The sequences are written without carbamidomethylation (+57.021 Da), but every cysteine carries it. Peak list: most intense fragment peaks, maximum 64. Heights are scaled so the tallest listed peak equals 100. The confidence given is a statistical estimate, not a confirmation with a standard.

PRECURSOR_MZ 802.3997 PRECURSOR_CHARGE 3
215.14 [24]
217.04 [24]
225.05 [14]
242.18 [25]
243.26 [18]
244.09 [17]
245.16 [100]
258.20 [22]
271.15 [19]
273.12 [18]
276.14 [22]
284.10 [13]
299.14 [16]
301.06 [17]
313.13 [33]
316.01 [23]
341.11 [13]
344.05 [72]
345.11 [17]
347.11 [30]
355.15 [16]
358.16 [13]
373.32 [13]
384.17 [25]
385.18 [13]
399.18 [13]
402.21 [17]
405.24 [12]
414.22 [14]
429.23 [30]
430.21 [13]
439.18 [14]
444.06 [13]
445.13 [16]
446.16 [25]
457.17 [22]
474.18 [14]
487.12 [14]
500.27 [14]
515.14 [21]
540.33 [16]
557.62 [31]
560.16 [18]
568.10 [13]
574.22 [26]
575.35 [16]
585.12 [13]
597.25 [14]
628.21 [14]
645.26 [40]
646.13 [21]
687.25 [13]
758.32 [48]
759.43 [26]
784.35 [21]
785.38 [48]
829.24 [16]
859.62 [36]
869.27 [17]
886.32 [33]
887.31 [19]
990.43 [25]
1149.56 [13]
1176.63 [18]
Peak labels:
276.14 y2 +EK
347.11 y3 +A
446.16 y4 +V
574.22 y5 +Q
645.26 y6 +A
758.32 y7 +L
886.32 y8 +Q
500.27 y9²⁺ +L
245.16 b2 +DE
344.05 b3 +V
457.17 b4 +I
585.12 b5 +Q
628.21 y6-NH3
439.18 b4-H2O
785.38 b7-H2O
217.04 a2
316.01 a3
646.13 y6 13C
759.43 y7 13C
887.31 y8 13C
Leading candidate: DEVIQFADQTGDSLQLAQVAEK [0.99]
Mods: none
Calculated mass: 2404.1758 Da
Precursor mass error: +0.6 ppm
Bonds covered: 12 of 21
Source protein: Quinolinate synthase (nadA, Q9KWZ1)
Residues: 51-72
Species: Bacillus subtilis
Neutral mass: 2404.177 Da
Residues the ladder does not order: D1-E2, F6-S13, E21-K22

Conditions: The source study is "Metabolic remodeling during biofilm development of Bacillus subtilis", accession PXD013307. Source species: Bacillus subtilis subsp. subtilis NCIB 3610 = ATCC 6051 = DSM 10. Sample details: strain: NCIB 3610; material: pellicle biofilm cells; time: 32 h. Enzyme: trypsin. Fragmentation type: HCD. Fragment tolerance: 0.5 m/z.